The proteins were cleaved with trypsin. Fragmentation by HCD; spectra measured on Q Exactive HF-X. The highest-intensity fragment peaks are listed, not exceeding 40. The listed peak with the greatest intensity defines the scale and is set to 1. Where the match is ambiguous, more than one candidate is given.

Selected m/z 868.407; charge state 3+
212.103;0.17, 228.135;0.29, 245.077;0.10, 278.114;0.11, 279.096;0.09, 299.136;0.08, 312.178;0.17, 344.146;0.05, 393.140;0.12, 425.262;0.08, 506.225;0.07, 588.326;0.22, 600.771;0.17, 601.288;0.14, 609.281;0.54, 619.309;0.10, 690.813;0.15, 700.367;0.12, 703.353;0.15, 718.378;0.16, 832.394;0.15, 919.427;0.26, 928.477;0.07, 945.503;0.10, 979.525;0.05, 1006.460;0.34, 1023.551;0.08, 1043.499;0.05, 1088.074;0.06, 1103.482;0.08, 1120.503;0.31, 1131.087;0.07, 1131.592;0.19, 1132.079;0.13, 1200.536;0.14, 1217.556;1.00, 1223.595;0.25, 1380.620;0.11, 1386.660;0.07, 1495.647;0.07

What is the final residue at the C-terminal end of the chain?
R, that is, arginine.

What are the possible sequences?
{"EDVKFVINYDYPNSSEDYIHR": "99%"}

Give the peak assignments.
1217.556: y10 | 609.281: y10^2 | 1006.460: y8 | 1120.503: y9 | 228.135: IN internal | 919.427: y7 | 1223.595: b10 | 588.326: y4 | 212.103: PN internal | 600.771: y10-NH3^2 | 312.178: y2 | 718.378: b6 | 703.353: y5 | 832.394: y6 | 690.813: y11^2 | 1200.536: y10-NH3 | 393.140: NYD internal | 700.367: b6-H2O | 278.114: NY internal | 1380.620: y11 | 619.309: b5 | 245.077: b2 | 945.503: b8 | 279.096: YD internal | 425.262: y3 | 299.136: PNS internal | 1103.482: y9-NH3 | 1495.647: y12 | 506.225: INYD internal | 928.477: b8-NH3 | 1386.660: b11 | 344.146: b3